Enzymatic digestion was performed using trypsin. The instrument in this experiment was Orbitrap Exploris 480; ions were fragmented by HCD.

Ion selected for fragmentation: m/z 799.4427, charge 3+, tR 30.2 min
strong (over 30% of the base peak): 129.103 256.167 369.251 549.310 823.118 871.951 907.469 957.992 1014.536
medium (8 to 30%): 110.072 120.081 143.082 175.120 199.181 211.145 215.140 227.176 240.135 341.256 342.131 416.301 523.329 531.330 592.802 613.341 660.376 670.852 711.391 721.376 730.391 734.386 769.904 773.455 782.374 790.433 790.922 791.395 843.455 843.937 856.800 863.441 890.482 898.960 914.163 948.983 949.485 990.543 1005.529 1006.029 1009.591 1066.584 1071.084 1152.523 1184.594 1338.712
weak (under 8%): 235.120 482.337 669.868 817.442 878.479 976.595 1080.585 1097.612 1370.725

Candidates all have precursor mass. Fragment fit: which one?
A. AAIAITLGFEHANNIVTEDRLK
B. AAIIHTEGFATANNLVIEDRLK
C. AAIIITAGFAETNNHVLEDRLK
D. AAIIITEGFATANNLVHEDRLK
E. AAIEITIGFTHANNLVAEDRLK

AAIIITAGFAETNNHVLEDRLK, choice C.

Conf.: 0.99
Fragment ions: immonium H 110.072 | immonium F 120.081 | y1-H2O 129.103 | b2 143.082 | int(II-CO) 199.181 | int(IT) 215.140 | int(II) 227.176 | b3 256.167 | a4 341.256 | b4 369.251 | y3 416.301 | b5 482.337 | y4 531.330 | y5 660.376 | y11^2 669.868 | y12^2 734.386 | y13^2 769.904 | y6 773.455 | y15-NH3^2 863.441 | y15^2 871.951 | y16-NH3^2 898.960 | y16^2 907.469 | y17-H2O^2 948.983 | y17-NH3^2 949.485 | y17^2 957.992 | y18-H2O^2 1005.529 | y18-NH3^2 1006.029 | y8 1009.591 | y18^2 1014.536 | y19^2 1071.084 | y11 1338.712